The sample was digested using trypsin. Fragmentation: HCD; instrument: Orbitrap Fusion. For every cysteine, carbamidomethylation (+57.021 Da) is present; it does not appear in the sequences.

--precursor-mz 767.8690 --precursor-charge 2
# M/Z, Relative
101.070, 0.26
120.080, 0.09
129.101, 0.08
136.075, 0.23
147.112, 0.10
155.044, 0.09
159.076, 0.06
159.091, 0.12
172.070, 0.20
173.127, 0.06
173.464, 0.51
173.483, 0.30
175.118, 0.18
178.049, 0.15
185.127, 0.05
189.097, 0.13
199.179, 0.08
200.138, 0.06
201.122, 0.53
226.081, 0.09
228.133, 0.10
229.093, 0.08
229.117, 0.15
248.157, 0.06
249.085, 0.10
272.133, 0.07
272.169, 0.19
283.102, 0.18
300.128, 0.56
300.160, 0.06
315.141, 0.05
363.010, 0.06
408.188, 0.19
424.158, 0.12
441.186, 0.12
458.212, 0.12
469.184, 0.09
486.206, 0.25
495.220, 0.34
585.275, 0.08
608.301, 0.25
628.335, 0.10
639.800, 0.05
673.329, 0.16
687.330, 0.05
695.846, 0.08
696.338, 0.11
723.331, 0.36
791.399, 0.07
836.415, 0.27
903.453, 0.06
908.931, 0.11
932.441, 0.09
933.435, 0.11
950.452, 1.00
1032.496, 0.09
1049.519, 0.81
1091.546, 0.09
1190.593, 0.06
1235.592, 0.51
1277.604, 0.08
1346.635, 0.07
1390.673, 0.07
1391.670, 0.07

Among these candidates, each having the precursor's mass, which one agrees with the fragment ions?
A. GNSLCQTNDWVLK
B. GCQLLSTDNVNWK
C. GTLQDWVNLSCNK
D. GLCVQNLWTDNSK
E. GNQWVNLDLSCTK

Best fit: E
Compare the matched b and y ions: 2 for A, 1 for B, 2 for C, 1 for D and 14 for E.

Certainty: 0.99
Ions assigned:
101.070,immonium Q
129.101,y1-H2O
147.112,y1
155.044,b2-NH3
159.091,immonium W
172.070,b2
173.127,int(LS-CO)
200.138,int(NL-CO)
201.122,int(LS)
228.133,int(NL)
229.117,int(LD)
248.157,y2
272.133,a3
283.102,b3-NH3
300.128,b3
315.141,int(QW)
408.188,y3
458.212,a4
469.184,b4-NH3
486.206,b4
495.220,y4
585.275,b5
608.301,y5
673.329,y11-H2O++
723.331,y6
836.415,y7
932.441,y8-H2O
933.435,y8-NH3
950.452,y8
1032.496,y9-NH3
1049.519,y9
1235.592,y10
1346.635,y11-NH3